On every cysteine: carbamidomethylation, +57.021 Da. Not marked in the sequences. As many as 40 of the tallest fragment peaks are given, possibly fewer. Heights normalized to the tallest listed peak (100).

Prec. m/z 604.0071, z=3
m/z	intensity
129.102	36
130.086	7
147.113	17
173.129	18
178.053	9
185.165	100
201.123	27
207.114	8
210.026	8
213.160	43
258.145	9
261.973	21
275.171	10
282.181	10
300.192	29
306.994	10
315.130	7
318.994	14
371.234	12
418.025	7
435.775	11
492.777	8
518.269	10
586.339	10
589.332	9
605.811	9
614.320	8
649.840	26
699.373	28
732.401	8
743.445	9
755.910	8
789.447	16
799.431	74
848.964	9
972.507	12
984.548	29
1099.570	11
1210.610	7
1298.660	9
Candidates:
1. IVSLVAQDPDKQQIQK (very high)
Chemical formula: C79H136N22O26
Calculated monoisotopic mass: 1808.9996 Da
Precursor mass error: -0.1 ppm
Matched intensity: 76%
Backbone bonds with an ion: 10 of 15
Fragment annotation:
- 147.113: y1
- 275.171: y2
- 984.548: y8
- 492.777: y8++
- 1099.570: y9
- 614.320: y10++
- 1298.660: y11
- 649.840: y11++
- 699.373: y12++
- 755.910: y13++
- 799.431: y14++
- 848.964: y15++
- 213.160: b2
- 300.192: b3
- 129.102: y1-H2O
- 130.086: y1-NH3
- 258.145: y2-NH3
- 1210.610: y10-NH3
- 605.811: y10-NH3++
- 282.181: b3-H2O
- 185.165: a2
- 173.129: internal SL-CO
- 201.123: internal SL
- 315.130: internal AQD

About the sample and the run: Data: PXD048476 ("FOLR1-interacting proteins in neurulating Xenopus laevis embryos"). The origin of the sample is Xenopus laevis. The peptides result from digestion with trypsin. Data were collected on Q Exactive.